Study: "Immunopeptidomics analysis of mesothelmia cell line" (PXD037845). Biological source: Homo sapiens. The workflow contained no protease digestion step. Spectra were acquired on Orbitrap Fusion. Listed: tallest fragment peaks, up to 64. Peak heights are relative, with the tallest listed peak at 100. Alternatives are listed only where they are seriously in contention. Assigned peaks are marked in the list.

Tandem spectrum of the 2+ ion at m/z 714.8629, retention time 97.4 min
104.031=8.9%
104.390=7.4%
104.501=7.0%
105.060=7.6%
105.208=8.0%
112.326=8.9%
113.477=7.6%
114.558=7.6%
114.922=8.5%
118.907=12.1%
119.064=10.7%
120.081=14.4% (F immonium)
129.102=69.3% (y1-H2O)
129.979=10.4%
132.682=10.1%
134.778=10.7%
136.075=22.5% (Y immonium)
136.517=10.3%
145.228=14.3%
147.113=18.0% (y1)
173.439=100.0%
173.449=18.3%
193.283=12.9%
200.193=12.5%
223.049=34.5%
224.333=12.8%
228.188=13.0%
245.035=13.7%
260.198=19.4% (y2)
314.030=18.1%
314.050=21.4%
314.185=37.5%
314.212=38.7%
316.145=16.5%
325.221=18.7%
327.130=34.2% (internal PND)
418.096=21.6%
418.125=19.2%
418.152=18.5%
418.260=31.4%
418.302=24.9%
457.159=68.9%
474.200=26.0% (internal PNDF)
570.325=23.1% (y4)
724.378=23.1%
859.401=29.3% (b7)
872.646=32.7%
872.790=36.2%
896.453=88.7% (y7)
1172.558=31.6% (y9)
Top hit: KQFEPNDFYLK
Probability correct: 99%
Modifications: none | Elemental formula: C68H97N15O19 | Monoisotopic mass: 1427.7085 Da | Precursor mass error: +1.9 ppm | Protein match: Activity-dependent neuroprotector homeobox protein (ADNP, Q9H2P0) | Protein positions: 39-49 | Organism: Homo sapiens | Precursor neutral mass: 1427.711 Da | Order taken from the database: K1-Q2, F3-E4, P5-D7, F8-Y9